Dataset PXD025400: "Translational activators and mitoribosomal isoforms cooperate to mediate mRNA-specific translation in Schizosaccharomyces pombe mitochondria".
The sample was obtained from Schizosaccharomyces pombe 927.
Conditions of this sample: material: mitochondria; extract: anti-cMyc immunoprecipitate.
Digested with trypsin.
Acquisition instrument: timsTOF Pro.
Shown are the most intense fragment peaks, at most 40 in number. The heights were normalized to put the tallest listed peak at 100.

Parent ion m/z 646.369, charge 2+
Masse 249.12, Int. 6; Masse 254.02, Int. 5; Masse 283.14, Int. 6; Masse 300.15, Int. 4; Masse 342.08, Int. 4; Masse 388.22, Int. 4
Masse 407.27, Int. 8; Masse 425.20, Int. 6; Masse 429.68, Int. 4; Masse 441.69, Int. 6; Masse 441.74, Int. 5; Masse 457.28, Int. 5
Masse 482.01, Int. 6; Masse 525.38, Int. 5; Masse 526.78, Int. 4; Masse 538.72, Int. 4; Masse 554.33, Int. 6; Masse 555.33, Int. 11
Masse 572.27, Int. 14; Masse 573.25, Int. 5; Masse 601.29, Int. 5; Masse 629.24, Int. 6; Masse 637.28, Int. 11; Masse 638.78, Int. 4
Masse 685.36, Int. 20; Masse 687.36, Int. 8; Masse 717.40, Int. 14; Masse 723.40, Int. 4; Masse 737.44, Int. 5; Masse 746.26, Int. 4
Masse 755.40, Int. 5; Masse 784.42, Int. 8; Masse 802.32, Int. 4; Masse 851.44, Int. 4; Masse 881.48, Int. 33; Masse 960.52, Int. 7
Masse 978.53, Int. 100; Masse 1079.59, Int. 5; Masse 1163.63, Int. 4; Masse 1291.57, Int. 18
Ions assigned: 425.20 (y3); 457.28 (PVIF internal); 554.33 (PPVIF internal); 572.27 (y4); 685.36 (y5); 717.40 (PPVIFY internal); 784.42 (y6); 881.48 (y7); 960.52 (y8-18); 978.53 (y8)
Call: ITVPPVIFYDK (confidence 99%)
Modified residues: none | Bonds covered: 6 of 10 | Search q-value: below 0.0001 | Organism: Schizosaccharomyces pombe | Observed mass: 1290.723 Da